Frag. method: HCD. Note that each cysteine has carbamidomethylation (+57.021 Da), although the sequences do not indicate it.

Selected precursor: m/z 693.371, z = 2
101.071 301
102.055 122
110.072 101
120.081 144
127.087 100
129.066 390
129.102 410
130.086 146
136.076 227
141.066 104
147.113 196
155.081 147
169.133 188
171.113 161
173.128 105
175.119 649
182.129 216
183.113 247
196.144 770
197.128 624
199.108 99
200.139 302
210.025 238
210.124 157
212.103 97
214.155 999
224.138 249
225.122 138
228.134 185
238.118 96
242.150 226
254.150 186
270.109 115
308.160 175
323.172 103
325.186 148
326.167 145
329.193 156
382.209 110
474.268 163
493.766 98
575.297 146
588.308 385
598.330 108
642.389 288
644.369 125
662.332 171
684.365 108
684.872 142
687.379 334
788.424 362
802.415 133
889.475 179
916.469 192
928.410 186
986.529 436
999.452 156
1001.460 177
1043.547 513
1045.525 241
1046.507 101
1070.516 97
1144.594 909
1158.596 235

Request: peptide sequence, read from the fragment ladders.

The precursor ion (m/z 693.371, charge 2+) has a neutral mass of 1384.727 Da.

y series (read from the C-terminus; start 19.018, water plus a proton):
y1 175.119: +156.101 = R
y(n) 474.268: +299.149 = a mass that would fit L/I + W
y(n) 588.308: +114.040 = N
y(n) 687.379: +99.071 = V
y(n) 788.424: +101.045 = T
y(n) 889.475: +101.051 = T
y(n) 986.529: +97.054 = P
y(n) 1043.547: +57.018 = G
y(n) 1144.594: +101.047 = T
Whole peptide (MH+) minus the last y ion: 241.14 = a mass that would fit L/I + Q

Result: (241.14 Da)TGPTTVN(299.149 Da)R, incomplete where a mass is shown.

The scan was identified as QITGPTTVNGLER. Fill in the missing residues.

Gap 241.14 -> QI (241.143)
Gap 299.149 -> GLE (299.148)
Total: 1384.731 Da calculated, 1384.727 Da from the precursor.

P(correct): 99%
Peak annotations: a1+ (101.071), Imm-E (102.055), int GP-CO (127.087), int GP (155.081), int GL (171.113), y1+ (175.119), int PT (199.108), a2+ (214.155), b2-H2O+ (224.138), b2-NH3+ (225.122), b2+ (242.150), b3-H2O+ (325.186), b3-NH3+ (326.167), b4-H2O+ (382.209), y4+ (474.268), y9++ (493.766), y5+ (588.308), prec-H2O++ (684.365), prec-H2O++ 13C (684.872), y6+ (687.379), y7+ (788.424), y8+ (889.475), y9+ (986.529), y10+ (1043.547), y11+ (1144.594)